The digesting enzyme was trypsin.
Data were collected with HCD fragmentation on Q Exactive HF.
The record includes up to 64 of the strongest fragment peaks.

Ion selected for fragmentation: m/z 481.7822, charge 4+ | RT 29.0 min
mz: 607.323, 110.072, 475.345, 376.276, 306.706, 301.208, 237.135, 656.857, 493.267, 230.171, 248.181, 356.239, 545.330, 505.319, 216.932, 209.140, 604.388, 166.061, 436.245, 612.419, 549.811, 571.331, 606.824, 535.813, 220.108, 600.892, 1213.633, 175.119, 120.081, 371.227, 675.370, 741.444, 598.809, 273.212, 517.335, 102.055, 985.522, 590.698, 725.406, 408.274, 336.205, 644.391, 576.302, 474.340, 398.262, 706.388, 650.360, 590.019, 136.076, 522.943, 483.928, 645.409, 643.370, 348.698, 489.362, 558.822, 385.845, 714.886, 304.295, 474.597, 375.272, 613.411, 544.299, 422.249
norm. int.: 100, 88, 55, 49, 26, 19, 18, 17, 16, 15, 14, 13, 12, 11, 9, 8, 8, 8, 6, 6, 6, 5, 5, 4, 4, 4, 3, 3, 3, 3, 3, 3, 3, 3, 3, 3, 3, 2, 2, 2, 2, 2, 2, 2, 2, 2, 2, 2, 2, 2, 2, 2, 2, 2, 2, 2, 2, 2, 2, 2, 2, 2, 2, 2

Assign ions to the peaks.
immonium E = 102.055; immonium H = 110.072; int VH-CO = 209.140; cleaved tag = 230.171; int VH = 237.135; y3++ = 306.706; int VHV = 336.205; y4++ = 356.239; y1 = 376.276; b5++ = 436.245; y2 = 475.345; b10+++ = 483.928; b6++ = 493.267; b7++ = 549.811; b8-NH3++ = 598.809; b8++ = 607.323; b9++ = 656.857; b6 = 985.522; b8 = 1213.633

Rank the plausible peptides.
1. [TMT6plex]-RENLENIDVHVK[TMT6plex] | 0.99

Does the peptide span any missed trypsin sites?
1 (after R1).

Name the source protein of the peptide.
Leukocyte elastase inhibitor A (Serpinb1a, Q4G075), residues 261 to 272.